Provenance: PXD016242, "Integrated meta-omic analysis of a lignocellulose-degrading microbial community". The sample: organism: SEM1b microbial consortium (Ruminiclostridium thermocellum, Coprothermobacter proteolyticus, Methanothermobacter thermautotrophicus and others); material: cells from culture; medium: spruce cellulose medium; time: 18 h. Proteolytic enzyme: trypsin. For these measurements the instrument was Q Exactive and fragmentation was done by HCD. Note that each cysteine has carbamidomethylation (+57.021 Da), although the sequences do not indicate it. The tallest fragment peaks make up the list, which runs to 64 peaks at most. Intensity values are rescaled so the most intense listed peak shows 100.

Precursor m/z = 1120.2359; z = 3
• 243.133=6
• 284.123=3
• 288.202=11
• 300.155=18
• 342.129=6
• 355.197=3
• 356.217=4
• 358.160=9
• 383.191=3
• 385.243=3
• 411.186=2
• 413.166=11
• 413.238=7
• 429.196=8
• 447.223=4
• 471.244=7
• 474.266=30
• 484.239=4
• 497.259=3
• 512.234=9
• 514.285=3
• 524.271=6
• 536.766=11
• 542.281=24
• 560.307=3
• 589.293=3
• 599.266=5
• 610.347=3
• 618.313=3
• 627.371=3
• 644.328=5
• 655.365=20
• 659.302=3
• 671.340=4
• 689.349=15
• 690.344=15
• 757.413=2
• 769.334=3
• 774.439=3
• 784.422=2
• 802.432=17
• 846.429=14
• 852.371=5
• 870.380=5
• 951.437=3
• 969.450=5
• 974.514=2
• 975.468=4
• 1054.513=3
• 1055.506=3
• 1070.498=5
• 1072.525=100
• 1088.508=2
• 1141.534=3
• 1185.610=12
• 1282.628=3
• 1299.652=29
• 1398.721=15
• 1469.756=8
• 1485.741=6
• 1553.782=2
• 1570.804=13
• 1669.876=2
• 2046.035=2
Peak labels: 288.20 y2, 474.27 y4, 589.29 y5, 690.34 y6, 846.43 y8, 975.47 y9, 1072.53 y10, 536.77 y10^2+, 1185.61 y11, 1299.65 y12, 1398.72 y13, 1469.76 y14, 1570.80 y15, 1669.88 y16, 2046.04 y20, 300.16 b3, 413.24 b4, 542.28 b5, 655.37 b6, 802.43 b7, 1054.51 y10-H2O, 1055.51 y10-NH3, 1282.63 y12-NH3, 1553.78 y15-NH3, 524.27 b5-H2O, 784.42 b7-H2O, 385.24 a4, 514.29 a5, 627.37 a6, 774.44 a7, 243.13 int. LE, 284.12 int. PEG, 342.13 int. PDE, 356.22 int. LEL, 358.16 int. DLE, 383.19 int. PEGV, 413.17 int. PDEA, 471.24 int. LDLE, 484.24 int. PEGVT, 512.23 int. PDEAV, 599.27 int. PDEAVS
Best hit: ALDLELFPDEAVSSTTVTAVNLPEGVTDGELR
Conf.: almost certain, 99%
PTMs: none
Calculated monoisotopic mass: 3357.6828 Da
Intensity explained: 82%
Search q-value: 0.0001
Source protein: Alanine--glyoxylate aminotransferase family protein (HA285_06105, A0A7J4MWL7)
Residues: 282-313
Precursor neutral mass: 3357.686 Da
Residues whose order the peaks leave open: A1-D3, P8-V12, S13-T16, G25-V26, G29-E30, L31-R32